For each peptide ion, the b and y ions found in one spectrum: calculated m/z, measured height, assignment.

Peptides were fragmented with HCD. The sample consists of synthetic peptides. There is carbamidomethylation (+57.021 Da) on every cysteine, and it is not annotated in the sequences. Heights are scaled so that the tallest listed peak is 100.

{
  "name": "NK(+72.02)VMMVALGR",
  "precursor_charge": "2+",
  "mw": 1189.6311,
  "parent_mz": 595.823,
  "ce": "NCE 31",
  "masses": [175.119, 232.140, 315.166, 345.224, 414.235, 416.262, 515.330, 538.801, 545.275, 646.370, 676.316, 777.411, 846.421, 876.479, 959.505, 1076.595],
  "heights": [13, 8, 100, 4, 39, 19, 15, 1, 5, 27, 2, 87, 1, 84, 1, 2],
  "assignment": ["y1", "y2", "b2", "y3", "b3", "y4", "y5", "y9++", "b4", "y6", "b5", "y7", "b7", "y8", "b8", "y9"]
}

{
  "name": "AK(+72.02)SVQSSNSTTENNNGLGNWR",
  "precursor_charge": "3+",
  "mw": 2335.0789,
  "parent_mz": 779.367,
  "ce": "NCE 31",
  "masses": [175.119, 180.100, 238.124, 272.160, 359.193, 361.198, 380.695, 475.241, 532.263, 645.347, 673.352, 702.368, 760.384, 760.845, 816.411, 874.427, 875.891, 930.454, 961.458, 1044.497, 1163.554, 1173.540, 1274.587, 1375.635],
  "heights": [36, 1, 4, 100, 61, 11, 4, 7, 82, 4, 20, 41, 11, 7, 28, 4, 3, 16, 5, 30, 14, 6, 11, 11],
  "assignment": ["y1", "b3++", "y3++", "b2", "b3", "y2", "b7++", "y3", "y4", "y5", "b6", "y6", "b7", "b14++", "y7", "b8", "y16++", "y8", "b9", "y9", "b11", "y10", "y11", "y12"]
}

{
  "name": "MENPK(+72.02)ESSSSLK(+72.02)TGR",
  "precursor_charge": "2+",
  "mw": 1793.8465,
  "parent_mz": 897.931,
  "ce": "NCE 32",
  "masses": [175.119, 232.140, 261.090, 333.188, 375.133, 472.186, 533.304, 562.283, 646.388, 662.341, 710.868, 733.420, 767.889, 801.345, 820.452, 907.484, 994.516, 1123.559, 1323.675, 1420.728, 1534.771],
  "heights": [62, 8, 55, 52, 44, 16, 30, 12, 13, 19, 100, 17, 22, 11, 11, 39, 88, 91, 27, 16, 10],
  "assignment": ["y1", "y2", "b2", "y3", "b3", "b4", "y4", "y10++", "y5", "y11++", "y12++", "y6", "y13++", "b6", "y7", "y8", "y9", "y10", "y11", "y12", "y13"]
}

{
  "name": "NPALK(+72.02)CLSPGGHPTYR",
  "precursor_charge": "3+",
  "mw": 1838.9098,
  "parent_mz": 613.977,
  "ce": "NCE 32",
  "masses": [175.119, 212.103, 220.119, 268.645, 283.140, 298.674, 337.174, 338.182, 378.689, 394.196, 396.224, 439.230, 442.722, 486.238, 536.283, 542.780, 555.784, 584.295, 622.796, 673.342, 722.854, 730.363, 756.371, 787.385, 833.406, 884.437, 971.469, 1084.553, 1110.561],
  "heights": [97, 48, 3, 1, 29, 1, 22, 10, 2, 5, 13, 4, 82, 26, 75, 3, 2, 5, 10, 4, 4, 12, 2, 14, 8, 100, 33, 16, 1],
  "assignment": ["y1", "b2", "y3++", "y4++", "b3", "b5++", "y5++", "y2", "b6++", "y7++", "b4", "y3", "y8++", "y9++", "y4", "y10++", "b10++", "b11++", "y11++", "y5", "y12++", "y6", "b6", "y7", "b15++", "y8", "y9", "y10", "b10"]
}

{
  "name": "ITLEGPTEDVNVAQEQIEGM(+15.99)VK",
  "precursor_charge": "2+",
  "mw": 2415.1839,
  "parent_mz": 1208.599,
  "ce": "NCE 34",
  "masses": [147.113, 215.139, 450.238, 579.281, 820.423, 949.466, 1148.562, 1361.673],
  "heights": [23, 68, 65, 76, 30, 32, 100, 48],
  "assignment": ["y1", "b2", "y4", "y5", "y7", "y8", "y10", "y12"]
}

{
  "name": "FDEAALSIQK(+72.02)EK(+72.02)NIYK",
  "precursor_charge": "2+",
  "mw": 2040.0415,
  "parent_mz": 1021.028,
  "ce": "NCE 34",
  "masses": [147.113, 263.103, 310.176, 392.145, 423.260, 463.182, 537.303, 737.419, 866.444, 866.462, 1066.578, 1194.636, 1307.721, 1394.753, 1507.837],
  "heights": [96, 100, 34, 50, 21, 54, 58, 61, 49, 49, 47, 46, 43, 86, 29],
  "assignment": ["y1", "b2", "y2", "b3", "y3", "b4", "y4", "y5", "b14++", "y6", "y7", "y8", "y9", "y10", "y11"]
}